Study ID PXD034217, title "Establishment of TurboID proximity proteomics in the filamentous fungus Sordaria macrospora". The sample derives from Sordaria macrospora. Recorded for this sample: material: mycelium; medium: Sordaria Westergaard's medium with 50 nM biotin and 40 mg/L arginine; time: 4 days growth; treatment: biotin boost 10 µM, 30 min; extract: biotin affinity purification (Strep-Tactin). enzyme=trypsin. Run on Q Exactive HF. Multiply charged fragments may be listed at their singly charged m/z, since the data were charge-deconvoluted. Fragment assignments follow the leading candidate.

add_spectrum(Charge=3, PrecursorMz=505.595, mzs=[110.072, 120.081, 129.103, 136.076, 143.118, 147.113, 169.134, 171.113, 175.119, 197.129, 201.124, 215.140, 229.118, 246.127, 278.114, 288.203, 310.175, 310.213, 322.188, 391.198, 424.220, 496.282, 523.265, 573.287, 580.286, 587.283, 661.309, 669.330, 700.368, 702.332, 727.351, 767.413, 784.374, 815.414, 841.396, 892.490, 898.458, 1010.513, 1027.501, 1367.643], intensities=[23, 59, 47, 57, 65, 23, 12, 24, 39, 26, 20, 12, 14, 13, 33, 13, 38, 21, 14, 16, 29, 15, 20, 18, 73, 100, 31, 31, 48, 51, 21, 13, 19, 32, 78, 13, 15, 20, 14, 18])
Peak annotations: 147.113 y1; 310.175 y2; 424.220 y3; 587.283 y4; 700.368 y5; 573.287 b5; 702.332 b6; 815.414 b7; 129.103 y1-H2O; 391.198 int(IYN); 136.076 Imm-Y
Leading candidate: KLTDDELIYNYK, probability 99%
Mods: none; Theoretical neutral mass: 1513.7664 Da; Explained intensity: 37%; Cleavages seen: 7 of 11; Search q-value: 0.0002; Source protein: Glutamate synthase [NADH] (SMACR_02431, A0A8S8ZNE8); Observed mass: 1513.763 Da; Stretches of unproven order: K1-D5